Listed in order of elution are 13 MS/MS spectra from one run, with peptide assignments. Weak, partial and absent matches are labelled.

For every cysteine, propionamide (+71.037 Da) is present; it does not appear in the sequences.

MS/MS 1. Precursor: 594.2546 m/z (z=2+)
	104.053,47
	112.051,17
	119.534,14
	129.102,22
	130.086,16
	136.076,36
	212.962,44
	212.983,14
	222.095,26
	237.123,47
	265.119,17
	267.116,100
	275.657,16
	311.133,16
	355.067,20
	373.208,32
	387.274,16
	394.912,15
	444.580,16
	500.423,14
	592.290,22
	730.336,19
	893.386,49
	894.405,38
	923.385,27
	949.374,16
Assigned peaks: y5 = 592.290, y8 +SDE = 923.385, b2 +TY = 265.119, a2 = 237.123, immonium M = 104.053, immonium Y = 136.076
Peptide: TYSDEASQMR
Match confidence: low, 60%

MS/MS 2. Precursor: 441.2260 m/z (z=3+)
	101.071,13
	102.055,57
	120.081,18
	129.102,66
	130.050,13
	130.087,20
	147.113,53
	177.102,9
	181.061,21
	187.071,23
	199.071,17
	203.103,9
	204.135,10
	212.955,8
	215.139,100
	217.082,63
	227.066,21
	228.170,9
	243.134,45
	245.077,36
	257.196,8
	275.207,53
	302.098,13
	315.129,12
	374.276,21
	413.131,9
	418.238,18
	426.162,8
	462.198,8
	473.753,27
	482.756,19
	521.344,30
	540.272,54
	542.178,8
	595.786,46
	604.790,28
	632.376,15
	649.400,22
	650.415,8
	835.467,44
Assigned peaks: y1 +K = 147.113, y2 +K = 275.207, y3 +V = 374.276, y4 +F = 521.344, y5 +Q = 649.400, y7 +GE = 835.467, y7++ = 418.238, y8++ +E = 482.756, y9++ +D = 540.272, y10++ +E = 604.790, b2 +LE = 243.134, y1-H2O = 129.102, y1-NH3 = 130.087, y2-H2O = 257.196, y5-NH3 = 632.376, y8-H2O++ = 473.753, y10-H2O++ = 595.786, a2 = 215.139, internal EG = 187.071, internal ED-CO = 217.082, internal ED-H2O = 227.066, internal VK = 228.170, internal ED = 245.077, internal DEG = 302.098, internal GEQ = 315.129, internal GEQF = 462.198, immonium Q = 101.071, immonium E = 102.055, immonium F = 120.081
Peptide: LEDEGEQFVKK
Match confidence: very high, 99%
Explained intensity: 89%; Protein match: Sterol carrier protein 2 (SCP2, P07857)

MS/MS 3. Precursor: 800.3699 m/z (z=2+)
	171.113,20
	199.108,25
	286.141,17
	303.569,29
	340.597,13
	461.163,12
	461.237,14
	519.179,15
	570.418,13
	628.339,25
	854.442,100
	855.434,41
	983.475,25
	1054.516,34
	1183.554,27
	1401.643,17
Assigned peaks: y6 = 628.339, y8 +PE = 854.442, y9 +E = 983.475, y10 +A = 1054.516, y11 +E = 1183.554, y13 +SM = 1401.643, b2 +TP = 199.108, b3 +S = 286.141, a2 = 171.113
Peptide: TPSMEAEPEAPSPTR
Match confidence: very high, 99%
Explained intensity: 68%; Protein match: Ladinin 1 (LAD1, A0A3S5ZP82)

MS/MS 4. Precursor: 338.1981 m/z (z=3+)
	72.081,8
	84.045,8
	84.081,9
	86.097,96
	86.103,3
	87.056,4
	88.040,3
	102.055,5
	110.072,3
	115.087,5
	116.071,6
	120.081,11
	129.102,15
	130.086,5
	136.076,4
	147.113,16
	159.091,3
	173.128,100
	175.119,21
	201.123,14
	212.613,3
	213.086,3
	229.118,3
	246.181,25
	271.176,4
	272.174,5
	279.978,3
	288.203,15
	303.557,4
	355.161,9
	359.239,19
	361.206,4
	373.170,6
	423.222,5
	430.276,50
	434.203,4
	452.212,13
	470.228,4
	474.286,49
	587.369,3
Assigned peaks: y1 +R = 175.119, y2 +L = 288.203, y3 +A = 359.239, y4 +A = 430.276, b3 +EKD = 373.170, b4 +P = 470.228, y2-NH3 = 271.176, b3-H2O = 355.161, b4-H2O = 452.212, a1 = 102.055, internal DP = 213.086, immonium E-H2O = 84.045, immonium K-NH3 = 84.081, immonium L/I = 86.097, immonium D = 88.040
Peptide: EKDPLAALR
Match confidence: very high, 99%
Explained intensity: 46%; Protein match: Ubiquitin protein ligase E3 component n-recognin 4 (UBR4, A0AAA9TU63)

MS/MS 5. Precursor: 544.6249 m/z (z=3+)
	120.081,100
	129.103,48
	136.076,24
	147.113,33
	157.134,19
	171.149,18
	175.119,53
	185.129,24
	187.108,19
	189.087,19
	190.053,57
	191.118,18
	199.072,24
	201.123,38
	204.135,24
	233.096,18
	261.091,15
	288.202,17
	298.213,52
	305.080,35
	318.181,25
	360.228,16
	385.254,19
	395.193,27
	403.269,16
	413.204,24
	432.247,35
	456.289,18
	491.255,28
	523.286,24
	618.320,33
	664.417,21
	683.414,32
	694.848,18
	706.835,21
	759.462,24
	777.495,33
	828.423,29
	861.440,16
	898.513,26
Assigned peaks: y1 +K = 147.113, y6 = 664.417, y7 +L = 777.495, b12++ = 694.848, y1-H2O = 129.103
Peptide: HEVDM[Oxidation]QVLHLLGPK
Match confidence: high, 90%
Explained intensity: 13%; Protein match: Glutamine--tRNA ligase (QARS1, Q3MHH4)

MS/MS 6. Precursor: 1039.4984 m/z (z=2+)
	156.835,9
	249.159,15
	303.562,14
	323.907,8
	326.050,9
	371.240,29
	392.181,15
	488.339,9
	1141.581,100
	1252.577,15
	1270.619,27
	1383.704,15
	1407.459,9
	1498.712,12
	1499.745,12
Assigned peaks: y3 +PVR = 371.240, y10 = 1141.581, y11 +E = 1270.619, y12 +L = 1383.704, b3 +YID = 392.181, a2 = 249.159
Peptide: YIDSTDLEPSTLQEDPVR
Match confidence: high, 90%
Explained intensity: 68%; Protein match: CTP synthase (CTPS1, F6QNF3)

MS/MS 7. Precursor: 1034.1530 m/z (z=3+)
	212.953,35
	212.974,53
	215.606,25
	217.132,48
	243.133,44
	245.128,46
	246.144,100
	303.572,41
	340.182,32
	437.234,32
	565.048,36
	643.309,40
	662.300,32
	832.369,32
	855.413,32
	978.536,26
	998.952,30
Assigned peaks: y2 +VQ = 246.144, b2 +IE = 243.133, b3 +P = 340.182, b8 = 855.413, b6-H2O = 643.309
Peptide: IEPFSSPPELPDVM[Oxidation]KPQDSGSSANEQAVQ
Match confidence: low, 60%

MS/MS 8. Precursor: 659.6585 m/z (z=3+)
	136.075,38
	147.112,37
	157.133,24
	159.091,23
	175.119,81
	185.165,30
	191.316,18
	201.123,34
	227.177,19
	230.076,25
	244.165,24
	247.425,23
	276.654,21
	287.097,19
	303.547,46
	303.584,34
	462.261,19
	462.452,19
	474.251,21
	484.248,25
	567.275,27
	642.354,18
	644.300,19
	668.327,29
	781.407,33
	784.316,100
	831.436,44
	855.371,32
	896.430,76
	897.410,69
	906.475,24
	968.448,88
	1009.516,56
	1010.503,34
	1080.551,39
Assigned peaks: y1 +K = 147.112, y5 = 567.275, y6 +T = 668.327, y7 +L = 781.407, y8 +D = 896.430, y9 +I = 1009.516, y10 +A = 1080.551, b8 = 784.316, b9 +I = 897.410, b10 +A = 968.448
Peptide: GDRDDGPAIAIDLTGFSEK
Match confidence: high, 90%
Explained intensity: 44%; Protein match: Plastin-1 (PLS1, A6H742)

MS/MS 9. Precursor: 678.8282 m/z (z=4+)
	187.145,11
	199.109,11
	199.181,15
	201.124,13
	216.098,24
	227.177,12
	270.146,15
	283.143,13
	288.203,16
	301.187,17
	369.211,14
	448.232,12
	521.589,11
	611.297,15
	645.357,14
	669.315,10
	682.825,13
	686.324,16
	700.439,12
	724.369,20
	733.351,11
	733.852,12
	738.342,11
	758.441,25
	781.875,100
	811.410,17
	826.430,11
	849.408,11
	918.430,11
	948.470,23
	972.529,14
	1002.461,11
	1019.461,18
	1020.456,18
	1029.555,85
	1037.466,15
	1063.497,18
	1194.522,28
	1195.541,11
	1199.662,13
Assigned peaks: y5 = 611.297, y6 +I = 724.369, y7 +S = 811.410, y8 +H = 948.470, y9 +D = 1063.497, y10 +M = 1194.522, y12++ +AV = 682.825, y13++ +T = 733.351, y14++ +P = 781.875, y14+++ = 521.589, b6 = 686.324, b9 +YST = 1037.466, b9-H2O = 1019.461, b9-NH3 = 1020.456, b22-NH3++ = 1195.541, internal PT = 199.109, internal SI = 201.124, internal TN = 216.098, internal PTA = 270.146, internal PTAV = 369.211, y13++ isotope = 733.852
Peptide: KNPMTNYSTIPTAVMDHSISAFMR
Match confidence: very high, 99%
Explained intensity: 57%; Protein match: Sulfotransferase 1A1 (SULT1A1, P50227)

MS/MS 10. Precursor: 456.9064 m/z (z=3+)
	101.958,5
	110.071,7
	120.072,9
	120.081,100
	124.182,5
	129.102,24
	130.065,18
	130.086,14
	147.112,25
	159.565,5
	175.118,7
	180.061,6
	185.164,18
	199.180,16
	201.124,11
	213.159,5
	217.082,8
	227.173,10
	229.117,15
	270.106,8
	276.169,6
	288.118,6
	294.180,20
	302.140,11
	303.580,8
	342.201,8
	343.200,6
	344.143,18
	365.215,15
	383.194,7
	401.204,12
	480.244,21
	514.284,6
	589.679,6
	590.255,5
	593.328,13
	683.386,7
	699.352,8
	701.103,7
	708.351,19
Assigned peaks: y1 +K = 147.112, y2 +F = 294.180, y3 +A = 365.215, y4 +D = 480.244, y5 +L = 593.328, y6 +D = 708.351, b2 +LL = 227.173, b3 +D = 342.201, b5 +TA = 514.284, y1-H2O = 129.102, y1-NH3 = 130.086, y2-H2O = 276.169, a2 = 199.180, internal LD-CO = 201.124, internal DT = 217.082, internal LD = 229.117, internal DTA-H2O = 270.106, internal DTA = 288.118, internal DLD = 344.143, internal LDTA = 401.204, immonium F = 120.081
Peptide: LLDTAFDLDAFK
Match confidence: very high, 99%
Explained intensity: 71%

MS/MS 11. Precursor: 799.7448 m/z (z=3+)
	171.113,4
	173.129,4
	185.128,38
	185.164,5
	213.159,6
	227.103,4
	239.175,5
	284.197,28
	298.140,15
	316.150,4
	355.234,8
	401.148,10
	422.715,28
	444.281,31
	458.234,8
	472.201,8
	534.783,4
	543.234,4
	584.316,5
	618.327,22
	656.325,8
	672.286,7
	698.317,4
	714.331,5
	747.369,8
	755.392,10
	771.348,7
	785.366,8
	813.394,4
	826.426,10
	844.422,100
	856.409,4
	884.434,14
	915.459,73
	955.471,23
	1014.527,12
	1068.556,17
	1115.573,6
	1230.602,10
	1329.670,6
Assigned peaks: y4 = 444.281, y5 +C = 618.327, y6 +E = 747.369, y7 +P = 844.422, y7++ = 422.715, y8 +A = 915.459, y8++ = 458.234, y9 +V = 1014.527, y10 +T = 1115.573, y11 +D = 1230.602, y12 +V = 1329.670, b2 +AI = 185.128, b3 +V = 284.197, b4 +A = 355.234, b7 +GDE = 656.325, b8 +V = 755.392, b9 +A = 826.426, b10 +E = 955.471, b11 +I = 1068.556, internal VA = 171.113, internal IV-CO = 185.164, internal IV = 213.159, internal PE = 227.103, internal APE = 298.140, internal VDT = 316.150, internal PEC = 401.148, internal PECPSL = 698.317
Peptide: AIVAGDEVAEIVDTVAPECPSLK
Match confidence: very high, 99%
Explained intensity: 87%

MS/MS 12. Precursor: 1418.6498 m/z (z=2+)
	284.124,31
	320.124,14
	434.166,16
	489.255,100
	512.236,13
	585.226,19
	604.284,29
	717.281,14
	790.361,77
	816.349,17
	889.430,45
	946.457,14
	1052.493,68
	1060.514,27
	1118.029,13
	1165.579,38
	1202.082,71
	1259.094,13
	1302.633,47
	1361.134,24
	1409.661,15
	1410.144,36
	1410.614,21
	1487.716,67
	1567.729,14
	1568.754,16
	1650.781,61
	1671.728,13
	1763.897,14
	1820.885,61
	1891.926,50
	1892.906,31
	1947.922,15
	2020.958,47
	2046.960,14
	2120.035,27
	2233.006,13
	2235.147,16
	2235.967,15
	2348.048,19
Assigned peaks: y3 +WQR = 489.255, y4 +D = 604.284, y5 +W = 790.361, y6 +V = 889.430, y7 +Y = 1052.493, y8 +L = 1165.579, y9 +H = 1302.633, y11 +GQ = 1487.716, y12 +Y = 1650.781, y14 +GL = 1820.885, y15 +A = 1891.926, y15++ = 946.457, y16 +E = 2020.958, y17 +V = 2120.035, y17++ = 1060.514, y18++ +D = 1118.029, y20++ +PA = 1202.082, y21++ +N = 1259.094, y23++ +GF = 1361.134, b3 +DGF = 320.124, b4 +N = 434.166, b7 +PAD = 717.281, b8 +V = 816.349, b16 = 1671.728, b19 +LYV = 2046.960, b20 +W = 2233.006, b21 +D = 2348.048, b6-NH3 = 585.226, precursor-H2O++ = 1409.661, precursor-NH3++ = 1410.144, internal PAD = 284.124, internal PADVE = 512.236
Peptide: DGFNPADVEAGLYGQHLYVWDWQR
Match confidence: high, 90%
Explained intensity: 89%; Protein match: Methanethiol oxidase (SELENBP1, Q2KJ32)

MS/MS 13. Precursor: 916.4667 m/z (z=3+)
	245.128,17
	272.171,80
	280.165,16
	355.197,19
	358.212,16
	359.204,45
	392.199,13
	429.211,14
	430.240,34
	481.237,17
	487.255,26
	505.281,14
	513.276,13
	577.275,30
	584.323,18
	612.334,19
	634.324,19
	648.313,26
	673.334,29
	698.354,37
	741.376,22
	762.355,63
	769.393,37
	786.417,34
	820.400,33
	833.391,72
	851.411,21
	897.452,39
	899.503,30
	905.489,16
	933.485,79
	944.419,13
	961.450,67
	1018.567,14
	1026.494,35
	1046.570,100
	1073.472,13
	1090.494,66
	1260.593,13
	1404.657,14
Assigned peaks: y2 +PR = 272.171, y3 +S = 359.204, y4 +A = 430.240, y5 +M[Oxidation] = 577.275, y6 +A = 648.313, y7 +N = 762.355, y8 +A = 833.391, y9 +Q = 961.450, y10 +E = 1090.494, y12 +GL = 1260.593, y14 +GS = 1404.657, y17++ +PSL = 851.411, b2 +FP = 245.128, b3 +F = 392.199, b4 +I = 505.281, b5 +E = 634.324, b6 +W = 820.400, b7 +I = 933.485, b8 +I = 1046.570, y5-CH4SO = 513.276, y7-CH4SO = 698.354, y8-CH4SO = 769.393, y9-CH4SO = 897.452, y9-NH3 = 944.419, y10-CH4SO = 1026.494, y10-NH3 = 1073.472, a7 = 905.489, internal PSLG = 355.197, internal PFI = 358.212, internal IEW = 429.211, internal PFIE = 487.255, internal PFIEW = 673.334, internal PFIEWI = 786.417
Peptide: FPFIEWIIPSLGSGLEQANAM[Oxidation]ASPR
Match confidence: very high, 99%
Explained intensity: 89%

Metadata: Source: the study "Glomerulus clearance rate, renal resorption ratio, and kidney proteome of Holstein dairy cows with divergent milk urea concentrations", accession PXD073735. The material is from Bos taurus. Sample details: strain: German Holstein; material: kidney cortex and medulla; medium: total mixed ration, 15% crude protein. The protease here was trypsin. Acquired on Q Exactive HF.